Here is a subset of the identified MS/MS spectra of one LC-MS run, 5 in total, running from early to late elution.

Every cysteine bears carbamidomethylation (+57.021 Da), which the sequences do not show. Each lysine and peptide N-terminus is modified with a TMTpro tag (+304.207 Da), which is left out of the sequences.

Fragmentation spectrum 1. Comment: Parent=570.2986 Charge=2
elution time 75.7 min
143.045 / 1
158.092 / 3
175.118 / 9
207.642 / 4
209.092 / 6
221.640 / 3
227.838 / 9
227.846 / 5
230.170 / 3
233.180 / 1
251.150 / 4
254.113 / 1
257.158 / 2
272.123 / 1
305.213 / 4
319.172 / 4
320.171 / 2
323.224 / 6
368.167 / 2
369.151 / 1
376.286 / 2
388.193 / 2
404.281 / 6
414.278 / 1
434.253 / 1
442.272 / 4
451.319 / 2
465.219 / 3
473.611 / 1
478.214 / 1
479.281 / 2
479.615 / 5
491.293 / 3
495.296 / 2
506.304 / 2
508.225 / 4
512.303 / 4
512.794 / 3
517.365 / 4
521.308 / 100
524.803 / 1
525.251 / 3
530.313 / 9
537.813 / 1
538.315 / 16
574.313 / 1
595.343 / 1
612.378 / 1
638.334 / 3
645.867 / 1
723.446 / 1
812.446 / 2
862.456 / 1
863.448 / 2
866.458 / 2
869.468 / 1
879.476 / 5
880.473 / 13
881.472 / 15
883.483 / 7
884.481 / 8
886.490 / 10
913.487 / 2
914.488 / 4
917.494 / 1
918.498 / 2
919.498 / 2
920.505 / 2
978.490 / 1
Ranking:
#1 VLHS(ph)GSR - 0.95
Error: +0.5 ppm
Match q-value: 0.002
Organism: Homo sapiens
Order not shown by the fragments: H3-S4, G5-S6
Explained peaks: 158.092 [y1-NH3+] | 175.118 [y1+] | 305.213 [whole tag] | 319.172 [y3+] | 376.286 [a1+] | 388.193 [y4-H3PO4+] | 404.281 [b1+] | 434.253 [b6-H3PO4++] | 517.365 [b2+] | 521.308 [precursor-H3PO4++] | 525.251 [y5-H3PO4+] | 638.334 [y6-H3PO4+] | 723.446 [b4-H3PO4+]

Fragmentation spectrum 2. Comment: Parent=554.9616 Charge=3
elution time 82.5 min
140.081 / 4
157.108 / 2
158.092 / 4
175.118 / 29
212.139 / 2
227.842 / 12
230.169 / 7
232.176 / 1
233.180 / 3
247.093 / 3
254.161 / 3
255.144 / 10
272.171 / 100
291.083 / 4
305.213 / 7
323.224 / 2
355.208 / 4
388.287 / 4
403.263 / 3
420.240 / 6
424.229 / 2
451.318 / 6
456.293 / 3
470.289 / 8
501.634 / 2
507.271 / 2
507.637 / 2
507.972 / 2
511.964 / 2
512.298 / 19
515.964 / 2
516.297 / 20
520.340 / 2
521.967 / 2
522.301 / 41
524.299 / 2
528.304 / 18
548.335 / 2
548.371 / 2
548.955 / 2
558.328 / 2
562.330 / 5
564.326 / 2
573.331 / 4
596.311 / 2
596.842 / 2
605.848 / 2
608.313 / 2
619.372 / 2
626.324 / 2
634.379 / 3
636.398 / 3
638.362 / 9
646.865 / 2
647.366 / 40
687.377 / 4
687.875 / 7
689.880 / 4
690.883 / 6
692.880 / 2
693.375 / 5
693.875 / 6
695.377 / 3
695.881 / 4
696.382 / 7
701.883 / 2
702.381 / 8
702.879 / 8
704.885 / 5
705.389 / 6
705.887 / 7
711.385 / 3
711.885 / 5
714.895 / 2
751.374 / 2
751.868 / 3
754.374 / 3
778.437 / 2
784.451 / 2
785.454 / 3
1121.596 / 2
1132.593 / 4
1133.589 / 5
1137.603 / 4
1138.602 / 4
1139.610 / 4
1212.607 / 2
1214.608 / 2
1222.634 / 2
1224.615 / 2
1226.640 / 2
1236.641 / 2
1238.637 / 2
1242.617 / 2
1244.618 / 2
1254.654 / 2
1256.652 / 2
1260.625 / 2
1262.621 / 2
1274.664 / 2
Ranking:
#1 DSKPSST(ph)PR - 0.95
Error: -0.3 ppm
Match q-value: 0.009
Organism: Homo sapiens
Order not shown by the fragments: P4-S5
Explained peaks: 157.108 [y1-H2O+] | 158.092 [y1-NH3+] | 175.118 [y1+] | 254.161 [y2-H2O+] | 255.144 [y2-NH3+] | 272.171 [y2+] | 305.213 [whole tag] | 355.208 [y3-H3PO4+] | 420.240 [b1+] | 470.289 [b3++] | 507.271 [b2+] | 520.340 [SK internal] | 522.301 [precursor-H3PO4+++] | 548.955 [precursor-H2O+++] | 562.330 [b5++] | 573.331 [y8-H3PO4++] | 596.842 [b6-H2O++] | 605.848 [b6++] | 626.324 [y6-H3PO4+] | 647.366 [b7-H3PO4++]

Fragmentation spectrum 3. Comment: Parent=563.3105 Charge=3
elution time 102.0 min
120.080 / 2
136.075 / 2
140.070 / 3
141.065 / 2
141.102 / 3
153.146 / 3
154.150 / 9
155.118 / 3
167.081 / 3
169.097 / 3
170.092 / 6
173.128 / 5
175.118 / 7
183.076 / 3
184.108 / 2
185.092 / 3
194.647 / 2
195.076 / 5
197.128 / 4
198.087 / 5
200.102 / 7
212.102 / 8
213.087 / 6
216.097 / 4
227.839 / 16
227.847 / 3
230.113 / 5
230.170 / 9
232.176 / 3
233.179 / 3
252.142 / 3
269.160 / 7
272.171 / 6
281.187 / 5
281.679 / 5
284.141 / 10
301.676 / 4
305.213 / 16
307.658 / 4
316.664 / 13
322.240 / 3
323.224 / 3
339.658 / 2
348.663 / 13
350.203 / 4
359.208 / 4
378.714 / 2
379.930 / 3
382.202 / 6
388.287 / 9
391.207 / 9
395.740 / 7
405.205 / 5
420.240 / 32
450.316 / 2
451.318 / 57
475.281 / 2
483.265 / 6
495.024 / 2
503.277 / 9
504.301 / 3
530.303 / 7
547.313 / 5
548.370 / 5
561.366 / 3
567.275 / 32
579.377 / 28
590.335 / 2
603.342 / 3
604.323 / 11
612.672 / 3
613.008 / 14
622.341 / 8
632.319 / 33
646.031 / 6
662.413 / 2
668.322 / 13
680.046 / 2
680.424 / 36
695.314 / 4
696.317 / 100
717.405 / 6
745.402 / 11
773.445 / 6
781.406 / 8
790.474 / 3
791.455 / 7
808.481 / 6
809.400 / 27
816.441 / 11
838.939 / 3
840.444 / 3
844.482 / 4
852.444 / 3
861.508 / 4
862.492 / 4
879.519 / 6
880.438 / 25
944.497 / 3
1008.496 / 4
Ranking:
#1 DM(ox)EIAQTQK - 0.99
Error: -0.6 ppm
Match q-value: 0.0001
Organism: Homo sapiens
Order not shown by the fragments: none
Explained peaks: 200.102 [AQ internal] | 212.102 [QT-H2O internal] | 230.113 [QT internal] | 281.679 [y2-NH3++] | 305.213 [whole tag] | 395.740 [y4-H2O++] | 420.240 [b1+] | 451.318 [y1+] | 503.277 [b2-CH4SO+] | 561.366 [y2-H2O+] | 567.275 [b2+] | 579.377 [y2+] | 632.319 [b3-CH4SO+] | 662.413 [y3-H2O+] | 668.322 [a3+] | 680.424 [y3+] | 696.317 [b3+] | 745.402 [b4-CH4SO+] | 781.406 [a4+] | 790.474 [y4-H2O+] | 791.455 [y4-NH3+] | 808.481 [y4+] | 809.400 [b4+] | 816.441 [b5-CH4SO+] | 852.444 [a5+] | 861.508 [y5-H2O+] | 862.492 [y5-NH3+] | 879.519 [y5+] | 880.438 [b5+] | 944.497 [b6-CH4SO+] | 1008.496 [b6+]

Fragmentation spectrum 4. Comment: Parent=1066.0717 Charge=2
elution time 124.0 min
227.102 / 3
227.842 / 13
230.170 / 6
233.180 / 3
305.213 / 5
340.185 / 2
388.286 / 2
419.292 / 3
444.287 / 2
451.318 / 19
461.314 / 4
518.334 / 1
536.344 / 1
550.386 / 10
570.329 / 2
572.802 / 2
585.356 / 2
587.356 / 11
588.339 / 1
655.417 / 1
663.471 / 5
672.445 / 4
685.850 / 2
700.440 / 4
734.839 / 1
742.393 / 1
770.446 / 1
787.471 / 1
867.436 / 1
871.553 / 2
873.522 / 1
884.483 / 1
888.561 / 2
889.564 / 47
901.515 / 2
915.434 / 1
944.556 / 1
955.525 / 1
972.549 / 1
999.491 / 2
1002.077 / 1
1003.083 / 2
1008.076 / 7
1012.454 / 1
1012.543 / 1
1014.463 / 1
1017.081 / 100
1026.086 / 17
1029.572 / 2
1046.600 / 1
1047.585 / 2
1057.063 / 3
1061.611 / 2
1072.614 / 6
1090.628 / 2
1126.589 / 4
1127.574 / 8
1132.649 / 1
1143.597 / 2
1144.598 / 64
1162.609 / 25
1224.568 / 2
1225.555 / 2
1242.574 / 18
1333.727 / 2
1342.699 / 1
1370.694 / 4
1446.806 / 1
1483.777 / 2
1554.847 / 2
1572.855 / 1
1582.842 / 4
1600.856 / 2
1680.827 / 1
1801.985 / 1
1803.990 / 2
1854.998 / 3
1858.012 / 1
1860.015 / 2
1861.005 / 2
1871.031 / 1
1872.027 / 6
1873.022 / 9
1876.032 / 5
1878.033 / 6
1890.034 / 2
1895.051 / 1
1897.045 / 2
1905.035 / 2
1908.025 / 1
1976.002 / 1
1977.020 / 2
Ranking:
#1 RGS(ph)LSNAGDPEIVK - 0.99
Error: -2.0 ppm
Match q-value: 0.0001
Organism: Homo sapiens
Order not shown by the fragments: S5-N6, G8-D9, P10-E11
Explained peaks: 227.102 [PE internal] | 305.213 [whole tag] | 340.185 [PEI internal] | 451.318 [y1+] | 461.314 [b1+] | 518.334 [b2+] | 550.386 [y2+] | 572.802 [b9-H3PO4++] | 587.356 [b3-H3PO4+] | 663.471 [y3+] | 685.850 [b11-H3PO4++] | 700.440 [b4-H3PO4+] | 734.839 [b11++] | 742.393 [b12-H3PO4++] | 787.471 [b5-H3PO4+] | 867.436 [b5-H2O+] | 871.553 [y5-H2O+] | 889.564 [y5+] | 901.515 [b6-H3PO4+] | 972.549 [b7-H3PO4+] | 999.491 [b6+] | 1017.081 [precursor-H3PO4++] | 1029.572 [b8-H3PO4+] | 1057.063 [precursor-H2O++] | 1061.611 [y7+] | 1132.649 [y8+] | 1144.598 [b9-H3PO4+] | 1224.568 [b9-H2O+] | 1225.555 [b9-NH3+] | 1242.574 [b9+] | 1333.727 [y10+] | 1370.694 [b11-H3PO4+] | 1446.806 [y11+] | 1483.777 [b12-H3PO4+] | 1572.855 [y13-H3PO4+] | 1582.842 [b13-H3PO4+] | 1680.827 [b13+]

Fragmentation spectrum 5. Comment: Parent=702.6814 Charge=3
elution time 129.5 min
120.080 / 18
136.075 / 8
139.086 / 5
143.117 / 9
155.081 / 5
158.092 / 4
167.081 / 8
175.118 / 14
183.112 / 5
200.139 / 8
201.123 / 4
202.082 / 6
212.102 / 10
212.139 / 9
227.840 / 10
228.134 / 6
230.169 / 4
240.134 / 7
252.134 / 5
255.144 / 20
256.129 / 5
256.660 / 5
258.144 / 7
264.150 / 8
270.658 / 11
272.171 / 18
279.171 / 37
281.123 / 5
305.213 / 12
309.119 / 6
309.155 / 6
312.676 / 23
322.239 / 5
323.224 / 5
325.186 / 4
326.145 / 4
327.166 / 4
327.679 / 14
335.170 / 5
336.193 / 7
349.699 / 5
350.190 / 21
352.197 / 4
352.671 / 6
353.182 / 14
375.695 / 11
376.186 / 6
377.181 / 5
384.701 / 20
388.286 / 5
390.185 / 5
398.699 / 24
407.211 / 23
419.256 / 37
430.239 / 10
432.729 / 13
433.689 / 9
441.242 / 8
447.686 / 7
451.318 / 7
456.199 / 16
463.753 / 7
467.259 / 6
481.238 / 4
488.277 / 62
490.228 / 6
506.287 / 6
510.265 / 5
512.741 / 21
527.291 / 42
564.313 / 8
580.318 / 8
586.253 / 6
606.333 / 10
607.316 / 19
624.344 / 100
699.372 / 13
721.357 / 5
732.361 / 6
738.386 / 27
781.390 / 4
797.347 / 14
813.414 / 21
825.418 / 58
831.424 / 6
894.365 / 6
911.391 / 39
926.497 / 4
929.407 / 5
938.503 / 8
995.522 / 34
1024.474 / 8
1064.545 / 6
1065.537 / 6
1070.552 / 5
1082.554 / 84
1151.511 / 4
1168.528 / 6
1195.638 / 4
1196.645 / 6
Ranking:
#1 NS(ph)PNNISGISNPPGTPR - 0.99
Error: -0.2 ppm
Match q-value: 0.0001
Organism: Homo sapiens
Order not shown by the fragments: P3-N4, G14-T15
Explained peaks: 155.081 [PG internal] | 158.092 [y1-NH3+] | 175.118 [y1+] | 183.112 [IS-H2O internal] | 200.139 [NI-CO internal] | 201.123 [IS internal] | 202.082 [SN internal] | 212.102 [PN internal] | 228.134 [NI internal] | 240.134 [ISG-H2O internal] | 252.134 [PPG internal] | 255.144 [y2-NH3+] | 256.129 [PGT internal] | 258.144 [ISG internal] | 264.150 [y5++] | 272.171 [y2+] | 305.213 [whole tag] | 309.155 [NPP internal] | 312.676 [y6++] | 326.145 [PNN internal] | 353.182 [PPGT internal] | 419.256 [b1+] | 430.239 [y4+] | 488.277 [b2-H3PO4+] | 510.265 [y5-NH3+] | 527.291 [y5+] | 586.253 [b2+] | 606.333 [y6-H2O+] | 607.316 [y6-NH3+] | 624.344 [y6+] | 699.372 [b4-H3PO4+] | 721.357 [y7-NH3+] | 738.386 [y7+] | 797.347 [b4+] | 813.414 [b5-H3PO4+] | 825.418 [y8+] | 894.365 [b5-NH3+] | 911.391 [b5+] | 926.497 [b6-H3PO4+] | 938.503 [y9+] | 995.522 [y10+] | 1024.474 [b6+] | 1064.545 [y11-H2O+] | 1065.537 [y11-NH3+] | 1070.552 [b8-H3PO4+] | 1082.554 [y11+] | 1151.511 [b8-NH3+] | 1168.528 [b8+] | 1195.638 [y12+] | 1196.645 [y12+ iso1]

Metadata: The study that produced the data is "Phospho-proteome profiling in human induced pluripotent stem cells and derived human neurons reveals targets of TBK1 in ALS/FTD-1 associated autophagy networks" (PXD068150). The sample comes from Homo sapiens. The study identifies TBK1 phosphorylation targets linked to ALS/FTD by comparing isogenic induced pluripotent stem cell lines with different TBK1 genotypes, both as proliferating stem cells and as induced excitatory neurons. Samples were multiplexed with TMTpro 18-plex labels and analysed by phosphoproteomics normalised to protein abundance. Proteins were subjected to digestion with trypsin. Fragmented using HCD.